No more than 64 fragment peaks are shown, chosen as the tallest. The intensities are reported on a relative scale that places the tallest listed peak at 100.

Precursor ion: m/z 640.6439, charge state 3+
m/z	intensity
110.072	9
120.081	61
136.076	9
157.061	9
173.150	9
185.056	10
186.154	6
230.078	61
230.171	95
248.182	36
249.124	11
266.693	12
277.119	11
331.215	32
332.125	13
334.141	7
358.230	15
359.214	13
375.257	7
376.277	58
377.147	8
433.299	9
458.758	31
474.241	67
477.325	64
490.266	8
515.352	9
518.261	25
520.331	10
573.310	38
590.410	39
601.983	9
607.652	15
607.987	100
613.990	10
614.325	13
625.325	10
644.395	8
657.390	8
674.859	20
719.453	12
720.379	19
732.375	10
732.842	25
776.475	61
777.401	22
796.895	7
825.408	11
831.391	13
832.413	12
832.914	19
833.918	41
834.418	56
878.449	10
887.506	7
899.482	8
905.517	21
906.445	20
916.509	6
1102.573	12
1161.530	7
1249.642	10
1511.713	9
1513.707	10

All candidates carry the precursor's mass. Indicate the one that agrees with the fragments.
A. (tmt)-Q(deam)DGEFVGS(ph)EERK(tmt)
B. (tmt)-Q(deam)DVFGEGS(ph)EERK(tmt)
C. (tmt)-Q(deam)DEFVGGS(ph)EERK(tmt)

B, (tmt)-Q(deam)DVFGEGS(ph)EERK(tmt).

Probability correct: 0.99
Peak identities:
mz,ion
607.987,precursor-H3PO4³⁺
230.171,cleaved tag
474.241,b2
120.081,F immonium
376.277,y1
573.310,b3
331.215,y3²⁺
458.758,y6-H3PO4²⁺
777.401,b5
674.859,y10-H3PO4²⁺
906.445,b6
720.379,b4
359.214,b1
266.693,y2²⁺
1102.573,y8-H3PO4
1249.642,y9-H3PO4
625.325,y9-H3PO4²⁺
878.449,a6
732.375,y11-H3PO4²⁺
515.352,y2-NH3
644.395,y3-NH3
1161.530,b9-H3PO4
334.141,internal-FGE
916.509,y6-H3PO4